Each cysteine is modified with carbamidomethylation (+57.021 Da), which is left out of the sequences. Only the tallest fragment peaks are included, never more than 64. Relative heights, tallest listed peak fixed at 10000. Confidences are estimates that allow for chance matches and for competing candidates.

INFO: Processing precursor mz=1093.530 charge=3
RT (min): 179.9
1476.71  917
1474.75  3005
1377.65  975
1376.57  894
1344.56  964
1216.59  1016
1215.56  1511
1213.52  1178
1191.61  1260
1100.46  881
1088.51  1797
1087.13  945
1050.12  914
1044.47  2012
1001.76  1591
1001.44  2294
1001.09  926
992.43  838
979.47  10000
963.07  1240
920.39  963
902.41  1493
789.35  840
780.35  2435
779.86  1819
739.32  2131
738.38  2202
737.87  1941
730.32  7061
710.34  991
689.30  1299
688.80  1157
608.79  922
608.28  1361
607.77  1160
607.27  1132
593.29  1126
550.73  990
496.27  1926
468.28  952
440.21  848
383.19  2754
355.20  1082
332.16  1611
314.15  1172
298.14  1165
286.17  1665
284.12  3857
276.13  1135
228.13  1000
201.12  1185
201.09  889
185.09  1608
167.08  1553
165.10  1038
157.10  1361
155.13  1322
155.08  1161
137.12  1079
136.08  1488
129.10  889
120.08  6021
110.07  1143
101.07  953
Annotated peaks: y6 at 710.34 | y9 at 979.47 | y11 at 1191.61 | y14 at 1474.75 | y14 2+ at 737.87 | b2 at 185.09 | b10 at 1100.46 | b10 2+ at 550.73 | b11 at 1213.52 | b11 2+ at 607.27 | b12 at 1376.57 | b12 2+ at 688.80 | b13 2+ at 739.32 | b16 2+ at 902.41 | y1-H2O at 129.10 | b2-H2O at 167.08 | b5-H2O at 440.21 | b13-H2O 2+ at 730.32 | b14-H2O 2+ at 779.86 | b14-NH3 2+ at 780.35 | a2 at 157.10 | internal PG at 155.08 | internal EA at 201.09 | internal TV at 201.12 | internal LN at 228.13 | internal PGE at 284.12 | internal PGEV at 383.19 | internal PGEVL at 496.27 | Imm-H at 110.07 | Imm-F at 120.08 | Imm-Y at 136.08 | b11 2+ isotope at 607.77 | b12 2+ isotope at 689.30 | y14 2+ isotope at 738.38
Suggested sequence: PSSSVMNMHEIYTVLNPGEVLPTAFEASEK picked at isotope +1
Est. probability: 55%
Other possibilities: PSSSVMNMHEIYTVLN[Deamidated]PGEVLPTAFEASEK 35%
Deamidation and a 13C precursor both add about 1 Da.
Protein match: Tubulointerstitial nephritis antigen-like (TINAGL1, Q9GZM7); Residues: 183-212; Species: Homo sapiens; Observed mass: 3277.568 Da (M+1 peak)

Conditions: Organism of origin: Homo sapiens. The sample: material: prostate tissue, FFPE radical prostatectomy; method: Super-SILAC spike-in standard, Q Exactive; extract: whole cell protein extract, FASP digest, SAX fractionation. Proteolytic enzyme: trypsin. The data were collected using HCD fragmentation.